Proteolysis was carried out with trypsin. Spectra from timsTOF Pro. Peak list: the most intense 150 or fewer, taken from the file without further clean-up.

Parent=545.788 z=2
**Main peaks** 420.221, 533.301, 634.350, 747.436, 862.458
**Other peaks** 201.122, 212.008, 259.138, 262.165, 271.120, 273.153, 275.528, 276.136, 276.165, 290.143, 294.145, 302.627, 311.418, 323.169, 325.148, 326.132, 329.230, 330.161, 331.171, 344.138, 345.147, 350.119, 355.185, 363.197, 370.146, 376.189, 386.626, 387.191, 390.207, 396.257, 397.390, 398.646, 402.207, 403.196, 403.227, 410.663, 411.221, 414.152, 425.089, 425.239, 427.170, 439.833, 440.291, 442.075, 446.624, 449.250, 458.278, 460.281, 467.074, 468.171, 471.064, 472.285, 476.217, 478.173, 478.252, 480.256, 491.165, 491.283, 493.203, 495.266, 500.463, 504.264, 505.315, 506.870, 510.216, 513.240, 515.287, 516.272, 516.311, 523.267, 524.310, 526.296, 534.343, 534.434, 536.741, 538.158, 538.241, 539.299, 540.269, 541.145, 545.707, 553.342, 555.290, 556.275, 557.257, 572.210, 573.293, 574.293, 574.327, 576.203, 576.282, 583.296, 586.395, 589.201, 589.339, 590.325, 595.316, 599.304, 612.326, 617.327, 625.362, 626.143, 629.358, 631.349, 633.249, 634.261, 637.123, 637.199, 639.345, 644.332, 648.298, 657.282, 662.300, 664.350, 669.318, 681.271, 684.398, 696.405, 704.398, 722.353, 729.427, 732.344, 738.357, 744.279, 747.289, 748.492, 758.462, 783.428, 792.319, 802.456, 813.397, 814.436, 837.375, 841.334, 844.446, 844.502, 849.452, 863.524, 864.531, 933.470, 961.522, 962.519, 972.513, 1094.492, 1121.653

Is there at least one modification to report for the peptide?
No reportable modification.

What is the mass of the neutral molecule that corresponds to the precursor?
A neutral mass of 1089.561 Da follows from (m/z − 1.00728) × 2.

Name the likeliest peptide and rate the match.
1. EVDITIGSTR - firm

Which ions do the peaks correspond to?
201.122 a2+, 259.138 y2-NH3+, 276.165 y2+, 326.132 b3-H2O+, 344.138 b3+, 363.197 y3+, 402.207 y4-H2O+, 403.196 y4-NH3+, 420.221 y4+, 515.287 y5-H2O+, 516.272 y5-NH3+, 533.301 y5+, 540.269 b5-H2O+, 617.327 y6-NH3+, 634.350 y6+, 729.427 y7-H2O+, 747.436 y7+, 844.446 y8-H2O+, 862.458 y8+, 961.522 y9+, 962.519 y9+ 13C

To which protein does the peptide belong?
Inter-alpha-trypsin inhibitor heavy chain H3 isoform X1 (LOC106583443, A0A1S3P657, Salmo salar), residues 824 to 833; it is shared, with other genes numbering 1.